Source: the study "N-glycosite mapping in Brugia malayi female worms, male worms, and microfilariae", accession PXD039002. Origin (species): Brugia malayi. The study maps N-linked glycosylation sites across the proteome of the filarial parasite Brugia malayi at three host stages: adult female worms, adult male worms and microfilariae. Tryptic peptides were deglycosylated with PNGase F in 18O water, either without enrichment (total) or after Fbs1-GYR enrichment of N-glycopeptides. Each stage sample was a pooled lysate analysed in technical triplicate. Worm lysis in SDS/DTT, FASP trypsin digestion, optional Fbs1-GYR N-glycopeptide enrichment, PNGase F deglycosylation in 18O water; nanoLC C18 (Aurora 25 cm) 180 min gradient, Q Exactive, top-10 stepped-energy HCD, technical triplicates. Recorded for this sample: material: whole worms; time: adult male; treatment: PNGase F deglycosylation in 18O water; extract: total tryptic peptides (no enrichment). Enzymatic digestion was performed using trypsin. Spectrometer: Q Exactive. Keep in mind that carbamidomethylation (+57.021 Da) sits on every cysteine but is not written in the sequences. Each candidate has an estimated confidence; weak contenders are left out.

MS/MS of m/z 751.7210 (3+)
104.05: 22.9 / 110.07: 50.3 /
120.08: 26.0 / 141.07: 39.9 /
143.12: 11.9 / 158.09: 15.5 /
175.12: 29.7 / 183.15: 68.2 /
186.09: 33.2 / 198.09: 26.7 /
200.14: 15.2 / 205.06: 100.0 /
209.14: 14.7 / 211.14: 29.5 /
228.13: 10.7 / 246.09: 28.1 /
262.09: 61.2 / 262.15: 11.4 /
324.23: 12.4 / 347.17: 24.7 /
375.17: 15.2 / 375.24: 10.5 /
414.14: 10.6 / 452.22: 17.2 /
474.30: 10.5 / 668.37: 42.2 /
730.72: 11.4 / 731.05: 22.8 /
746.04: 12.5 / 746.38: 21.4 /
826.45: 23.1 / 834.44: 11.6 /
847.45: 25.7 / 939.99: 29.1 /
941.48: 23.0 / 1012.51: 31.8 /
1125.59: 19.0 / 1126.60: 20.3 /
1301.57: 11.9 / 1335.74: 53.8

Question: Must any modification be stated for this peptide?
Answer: Yes (oxidation on M1).

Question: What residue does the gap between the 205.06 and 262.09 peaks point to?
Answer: The spacing of 57.03 matches glycine (G), whose residue mass is 57.02.

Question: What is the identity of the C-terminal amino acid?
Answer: Arginine, symbol R.

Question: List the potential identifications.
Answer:
- M(ox)GGLGQMNIPILADTNHVISR	99%

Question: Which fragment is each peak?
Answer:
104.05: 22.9 immonium M / 110.07: 50.3 immonium H /
120.08: 26.0 ? / 141.07: 39.9 b(2)-CH4SO /
143.12: 11.9 ? / 158.09: 15.5 y(1)-NH3 /
175.12: 29.7 y(1) / 183.15: 68.2 internal-IP-CO /
186.09: 33.2 internal-GQ / 198.09: 26.7 b(3)-CH4SO /
200.14: 15.2 internal-NI-CO / 205.06: 100.0 b(2) /
209.14: 14.7 ? / 211.14: 29.5 internal-IP /
228.13: 10.7 internal-NI / 246.09: 28.1 internal-MN /
262.09: 61.2 b(3) / 262.15: 11.4 y(2) /
324.23: 12.4 internal-IPI / 347.17: 24.7 a(4) /
375.17: 15.2 b(4) / 375.24: 10.5 y(3) /
414.14: 10.6 ? / 452.22: 17.2 internal-TNHV /
474.30: 10.5 y(4) / 668.37: 42.2 y(12)++ /
730.72: 11.4 ? / 731.05: 22.8 ? /
746.04: 12.5 precursor-NH3+++ / 746.38: 21.4 precursor-NH3+++ iso1 /
826.45: 23.1 y(7) / 834.44: 11.6 ? /
847.45: 25.7 y(15)++ / 939.99: 29.1 y(17)++ /
941.48: 23.0 y(8) / 1012.51: 31.8 y(9) /
1125.59: 19.0 y(10) / 1126.60: 20.3 y(10) iso1 /
1301.57: 11.9 ? / 1335.74: 53.8 y(12)

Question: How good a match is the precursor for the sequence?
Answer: m/z (calc) = 751.7208; error = +0.3 ppm.

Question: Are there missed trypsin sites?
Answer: There are none.